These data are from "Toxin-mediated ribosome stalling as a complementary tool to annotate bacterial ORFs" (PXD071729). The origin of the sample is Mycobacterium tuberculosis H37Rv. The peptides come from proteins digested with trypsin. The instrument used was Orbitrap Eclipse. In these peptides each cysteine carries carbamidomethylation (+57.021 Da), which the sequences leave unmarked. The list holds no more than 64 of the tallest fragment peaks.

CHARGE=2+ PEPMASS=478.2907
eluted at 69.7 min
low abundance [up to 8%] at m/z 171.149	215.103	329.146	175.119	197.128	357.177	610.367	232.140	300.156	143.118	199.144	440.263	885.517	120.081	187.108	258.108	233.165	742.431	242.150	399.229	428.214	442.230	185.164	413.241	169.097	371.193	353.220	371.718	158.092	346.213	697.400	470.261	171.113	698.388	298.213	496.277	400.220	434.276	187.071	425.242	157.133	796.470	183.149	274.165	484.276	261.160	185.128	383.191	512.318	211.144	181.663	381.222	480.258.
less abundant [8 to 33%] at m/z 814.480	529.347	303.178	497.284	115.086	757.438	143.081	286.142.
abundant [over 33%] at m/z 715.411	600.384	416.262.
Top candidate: VVFLGPPAR
Conf.: 90%
Molecular formula: C46H74N12O10 | Calculated monoisotopic mass: 954.5651 Da | Error: +1.8 ppm | Explained intensity: 13% | Bond coverage: 5 of 8 | Measured neutral mass: 954.567 Da | Residues the ladder does not order: P6-A8
Ions assigned:
immonium F	120.081
y1-NH3	158.092
a2	171.149
y1	175.119
b2	199.144
b3	346.213
y4	440.263
y5-NH3	480.258
y5	497.284
y6	610.367
y7	757.438